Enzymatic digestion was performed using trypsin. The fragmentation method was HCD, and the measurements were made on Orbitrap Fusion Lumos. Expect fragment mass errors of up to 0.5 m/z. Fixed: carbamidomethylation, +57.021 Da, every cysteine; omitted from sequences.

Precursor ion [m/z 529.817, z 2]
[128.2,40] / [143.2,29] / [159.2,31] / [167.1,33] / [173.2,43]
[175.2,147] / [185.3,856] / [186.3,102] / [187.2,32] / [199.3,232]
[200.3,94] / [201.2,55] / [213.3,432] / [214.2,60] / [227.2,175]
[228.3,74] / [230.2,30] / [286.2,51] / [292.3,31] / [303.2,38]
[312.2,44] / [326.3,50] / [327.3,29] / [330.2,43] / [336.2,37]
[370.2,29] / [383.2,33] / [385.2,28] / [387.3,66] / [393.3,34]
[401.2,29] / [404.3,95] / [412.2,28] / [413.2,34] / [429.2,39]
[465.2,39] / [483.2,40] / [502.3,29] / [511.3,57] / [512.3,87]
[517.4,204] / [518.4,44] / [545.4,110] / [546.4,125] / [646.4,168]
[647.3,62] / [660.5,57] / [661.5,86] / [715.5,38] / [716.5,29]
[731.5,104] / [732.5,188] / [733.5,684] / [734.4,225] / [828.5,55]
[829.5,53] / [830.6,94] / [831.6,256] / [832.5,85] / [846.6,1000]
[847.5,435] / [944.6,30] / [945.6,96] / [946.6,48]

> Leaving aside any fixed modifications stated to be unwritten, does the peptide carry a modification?
No, nothing to report.

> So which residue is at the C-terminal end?
R, arginine.

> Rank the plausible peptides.
LVLSELTQR (99%)

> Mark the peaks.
[(175.2, "y1 +R"), (303.2, "y2 +Q"), (404.3, "y3 +T"), (517.4, "y4 +L"), (646.4, "y5 +E"), (733.5, "y6 +S"), (846.6, "y7 +L"), (945.6, "y8 +V"), (213.3, "b2 +LV"), (326.3, "b3 +L"), (286.2, "y2-NH3"), (387.3, "y3-NH3"), (715.5, "y6-H2O"), (828.5, "y7-H2O"), (185.3, "a2"), (518.4, "y4 iso1"), (647.3, "y5 iso1"), (734.4, "y6 iso1"), (847.5, "y7 iso1"), (946.6, "y8 iso1")]

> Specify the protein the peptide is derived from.
Paraflagellar rod protein (Tb03.5L5.480, Q580U4), residues 1010 to 1018.

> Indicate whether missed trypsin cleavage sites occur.
Count: 0.

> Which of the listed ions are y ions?
y1, y2, y3, y4, y5, y6, y7 and y8.

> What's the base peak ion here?
The peak at m/z 846.6 is y7: the last 7 residues (LSELTQR), charge 1+.